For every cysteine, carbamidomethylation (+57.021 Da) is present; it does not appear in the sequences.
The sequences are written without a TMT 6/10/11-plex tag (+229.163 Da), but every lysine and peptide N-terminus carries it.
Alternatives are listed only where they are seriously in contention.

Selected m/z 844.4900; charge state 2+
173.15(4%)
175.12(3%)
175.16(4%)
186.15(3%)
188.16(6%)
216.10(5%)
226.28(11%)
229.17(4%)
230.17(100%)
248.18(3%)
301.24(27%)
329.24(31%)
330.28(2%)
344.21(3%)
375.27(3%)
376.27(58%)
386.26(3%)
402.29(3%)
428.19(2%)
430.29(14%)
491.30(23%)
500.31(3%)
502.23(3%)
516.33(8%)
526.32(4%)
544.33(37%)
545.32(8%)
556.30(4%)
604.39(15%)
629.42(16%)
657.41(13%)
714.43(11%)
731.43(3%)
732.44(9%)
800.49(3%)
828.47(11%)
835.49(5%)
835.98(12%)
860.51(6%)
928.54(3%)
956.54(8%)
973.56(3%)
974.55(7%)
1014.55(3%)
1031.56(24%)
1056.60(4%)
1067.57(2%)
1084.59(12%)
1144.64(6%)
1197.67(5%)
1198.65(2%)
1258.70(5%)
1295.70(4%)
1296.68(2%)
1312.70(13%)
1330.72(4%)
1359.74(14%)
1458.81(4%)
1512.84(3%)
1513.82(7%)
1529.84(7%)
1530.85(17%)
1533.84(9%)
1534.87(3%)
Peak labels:
internal-TN	216.10
cleaved tag	230.17
a1	301.24
b1	329.24
y1	376.27
a2	402.29
internal-GNQQ	428.19
b2	430.29
y2	491.30
a3	516.33
b3-H2O	526.32
b3	544.33
y3	604.39
a4	629.42
b4	657.41
b5	714.43
y4	732.44
b6	828.47
prec-H2O²⁺	835.49
prec-NH3²⁺	835.98
y5	860.51
a7	928.54
b7	956.54
y6	974.55
y7-NH3	1014.55
y7	1031.56
a8	1056.60
b8-NH3	1067.57
b8	1084.59
b9	1197.67
y9	1258.70
b10	1312.70
y10	1359.74
Assignment: VTNIGNQQIDK
Estimated confidence: very high, 99%
Alternative assignments: none found
Precursor mass error: -0.9 ppm; Backbone bonds with an ion: 10 of 10; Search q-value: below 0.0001; Protein's organism: Homo sapiens; Neutral mass: 1686.965 Da; Order not shown by the fragments: none

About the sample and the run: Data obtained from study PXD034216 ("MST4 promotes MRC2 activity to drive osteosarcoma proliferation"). Species: Homo sapiens. Sample conditions: strain: SaOS-2; material: osteosarcoma cells; tmt mix: MST4 overexpression and empty vector control, three replicates each. Protease used: trypsin. These are HCD spectra acquired on Orbitrap Fusion.